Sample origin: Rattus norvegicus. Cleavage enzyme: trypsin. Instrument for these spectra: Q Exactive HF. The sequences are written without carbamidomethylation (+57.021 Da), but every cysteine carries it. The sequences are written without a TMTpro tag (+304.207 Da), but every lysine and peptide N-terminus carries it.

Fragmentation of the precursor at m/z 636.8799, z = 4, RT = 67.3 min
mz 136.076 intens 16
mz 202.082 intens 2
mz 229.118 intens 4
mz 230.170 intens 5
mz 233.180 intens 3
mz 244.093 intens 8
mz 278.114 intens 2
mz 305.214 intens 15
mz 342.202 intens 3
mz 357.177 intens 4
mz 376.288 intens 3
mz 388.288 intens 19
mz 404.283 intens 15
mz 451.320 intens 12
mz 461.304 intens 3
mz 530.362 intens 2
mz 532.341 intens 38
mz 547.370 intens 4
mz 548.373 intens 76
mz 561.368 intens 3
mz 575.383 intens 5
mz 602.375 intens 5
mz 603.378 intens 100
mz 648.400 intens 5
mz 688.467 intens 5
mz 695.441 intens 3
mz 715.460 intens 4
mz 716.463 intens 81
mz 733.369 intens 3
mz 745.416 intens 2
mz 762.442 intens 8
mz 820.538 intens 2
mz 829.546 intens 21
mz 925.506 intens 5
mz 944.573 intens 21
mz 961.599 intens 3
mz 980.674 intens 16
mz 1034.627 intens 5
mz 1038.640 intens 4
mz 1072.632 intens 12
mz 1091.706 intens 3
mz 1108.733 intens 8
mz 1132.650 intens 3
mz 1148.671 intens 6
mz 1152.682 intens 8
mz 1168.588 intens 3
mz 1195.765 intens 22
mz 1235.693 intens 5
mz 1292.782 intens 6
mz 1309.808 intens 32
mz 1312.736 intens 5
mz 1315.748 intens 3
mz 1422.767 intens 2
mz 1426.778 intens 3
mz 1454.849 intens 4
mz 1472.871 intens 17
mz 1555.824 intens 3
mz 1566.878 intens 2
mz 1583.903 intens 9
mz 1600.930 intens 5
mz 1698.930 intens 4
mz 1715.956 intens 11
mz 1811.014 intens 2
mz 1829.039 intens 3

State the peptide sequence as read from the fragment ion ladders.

Precursor: m/z 636.8799; charge: 4+; neutral mass: 2543.490 Da.

For the y series, read from the C-terminus and start from water plus a proton (19.018):
y1 451.320: +432.302 = K(+304.21)
y2 548.373: +97.053 = P
y3 980.674: +432.301 = K(+304.21)
y4 1108.733: +128.059 = Q
y5 1195.765: +87.032 = S
y6 1309.808: +114.043 = N
y7 1472.871: +163.063 = Y
y8 1600.930: +128.059 = Q
y9 1715.956: +115.026 = D
y10 1829.039: +113.083 = L/I
Between the last y ion and the whole peptide (MH+): 715.46 = a gap (residues unknown)

The b ions, taken from the N-terminus, build up from a proton (1.007):
b1 404.283: +403.276 = V with the terminal +304.21
b2 532.341: +128.058 = Q
b3 603.378: +71.037 = A
b4 716.463: +113.085 = L/I
b5 829.546: +113.083 = L/I
b6 944.573: +115.027 = D
b7 1072.632: +128.059 = Q
b8 1235.693: +163.061 = Y

The peptide VQALLDQYNSQKPK is the match, with a theoretical mass of 2543.489 Da. Note that the steps do not separate L from I.

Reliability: very strong
Explained peaks:
136.076	immonium Y
202.082	internal NS
229.118	internal LD
244.093	internal DQ
278.114	internal YN
305.214	cleaved tag
342.202	internal LLD
357.177	internal LDQ
376.288	a1
404.283	b1
451.320	y1
530.362	y2-H2O
532.341	b2
548.373	y2
561.368	internal QK
575.383	a3
603.378	b3
648.400	internal SQK
688.467	a4
716.463	b4
762.442	internal NSQK
829.546	b5
944.573	b6
980.674	y3
1072.632	b7
1091.706	y4-NH3
1108.733	y4
1195.765	y5
1235.693	b8
1292.782	y6-NH3
1309.808	y6
1454.849	y7-H2O
1472.871	y7
1583.903	y8-NH3
1600.930	y8
1698.930	y9-NH3
1715.956	y9
1829.039	y10